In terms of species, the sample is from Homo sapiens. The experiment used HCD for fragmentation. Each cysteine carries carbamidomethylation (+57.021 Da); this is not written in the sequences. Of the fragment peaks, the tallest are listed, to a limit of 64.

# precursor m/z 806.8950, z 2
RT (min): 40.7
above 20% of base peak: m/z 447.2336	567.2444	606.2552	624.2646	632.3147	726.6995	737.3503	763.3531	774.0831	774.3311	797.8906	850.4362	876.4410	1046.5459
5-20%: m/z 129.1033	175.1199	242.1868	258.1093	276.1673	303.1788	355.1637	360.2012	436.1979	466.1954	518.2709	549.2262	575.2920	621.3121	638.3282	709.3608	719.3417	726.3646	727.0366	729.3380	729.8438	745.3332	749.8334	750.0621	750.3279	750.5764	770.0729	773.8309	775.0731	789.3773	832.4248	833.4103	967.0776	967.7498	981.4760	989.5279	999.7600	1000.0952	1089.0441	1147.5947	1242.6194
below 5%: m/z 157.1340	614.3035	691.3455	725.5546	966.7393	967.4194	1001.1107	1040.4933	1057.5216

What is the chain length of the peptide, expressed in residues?
Residue count: 17.

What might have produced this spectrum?
#1 [-17.0265]-QPEQTGLLMGGASGGAR (prob. 99%)

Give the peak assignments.
175.1199 y1
258.1093 internal-EQ
303.1788 y3
355.1637 internal-PEQ
360.2012 y4
447.2336 y5
466.1954 b4
518.2709 y6
567.2444 b5
575.2920 y7
606.2552 b6-H2O
614.3035 y8-H2O
624.2646 b6
632.3147 y8
638.3282 y14(2+)
719.3417 b7-H2O
737.3503 b7
763.3531 y9
797.8906 parent-H2O(2+)
832.4248 b8-H2O
833.4103 b8-NH3
850.4362 b8
876.4410 y10
981.4760 b9
989.5279 y11
1046.5459 y12
1147.5947 y13